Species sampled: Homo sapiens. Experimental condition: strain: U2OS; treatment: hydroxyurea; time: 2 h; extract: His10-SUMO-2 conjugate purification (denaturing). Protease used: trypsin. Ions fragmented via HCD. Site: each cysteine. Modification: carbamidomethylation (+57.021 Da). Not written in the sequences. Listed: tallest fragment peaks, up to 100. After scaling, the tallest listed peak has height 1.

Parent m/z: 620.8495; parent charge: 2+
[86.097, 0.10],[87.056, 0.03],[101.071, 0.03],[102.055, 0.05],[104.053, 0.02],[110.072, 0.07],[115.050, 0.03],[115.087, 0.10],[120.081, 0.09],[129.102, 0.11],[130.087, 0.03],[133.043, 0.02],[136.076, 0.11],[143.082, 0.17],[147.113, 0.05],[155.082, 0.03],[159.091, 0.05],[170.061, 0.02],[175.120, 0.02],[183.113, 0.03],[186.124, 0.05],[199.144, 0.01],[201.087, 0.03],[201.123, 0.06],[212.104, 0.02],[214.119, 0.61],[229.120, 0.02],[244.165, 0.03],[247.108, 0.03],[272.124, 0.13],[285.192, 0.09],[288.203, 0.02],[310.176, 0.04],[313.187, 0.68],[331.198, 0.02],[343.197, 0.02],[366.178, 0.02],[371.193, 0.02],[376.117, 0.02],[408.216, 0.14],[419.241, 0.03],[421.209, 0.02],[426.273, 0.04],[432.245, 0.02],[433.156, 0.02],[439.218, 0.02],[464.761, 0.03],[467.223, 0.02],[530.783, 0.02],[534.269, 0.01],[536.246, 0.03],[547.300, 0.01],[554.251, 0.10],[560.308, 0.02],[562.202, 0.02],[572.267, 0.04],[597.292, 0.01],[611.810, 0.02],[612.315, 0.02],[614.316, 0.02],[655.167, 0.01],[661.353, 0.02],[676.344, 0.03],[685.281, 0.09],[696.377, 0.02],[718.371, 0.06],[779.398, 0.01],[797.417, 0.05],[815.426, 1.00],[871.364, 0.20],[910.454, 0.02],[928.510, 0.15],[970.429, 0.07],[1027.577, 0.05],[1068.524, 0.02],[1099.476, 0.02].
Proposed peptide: [+43.0058]-AVVLPGGTATSPK
Estimated confidence: high
Molecular formula: C54H93N15O18
Precursor mass error: +1.7 ppm
Explained intensity: 62%
Bonds covered: 10 of 12
From protein: Zinc finger protein 687 (ZNF687, Q8N1G0)
Observed mass: 1239.684 Da
Fragment ions:
ion	m/z
Imm-L/I	86.10
a1	87.06
b1	115.05
y1-H2O	129.10
y1-NH3	130.09
y1	147.11
int(PG)	155.08
a2	186.12
int(VV)	199.14
int(PGG)	212.10
b2	214.12
y2	244.17
a3	285.19
b3	313.19
y3	331.20
y9^2+	408.22
b4	426.27
y4	432.25
y10^2+	464.76
y7	661.35
y8	718.37
y9-H2O	797.42
y9	815.43
y10	928.51
y11	1027.58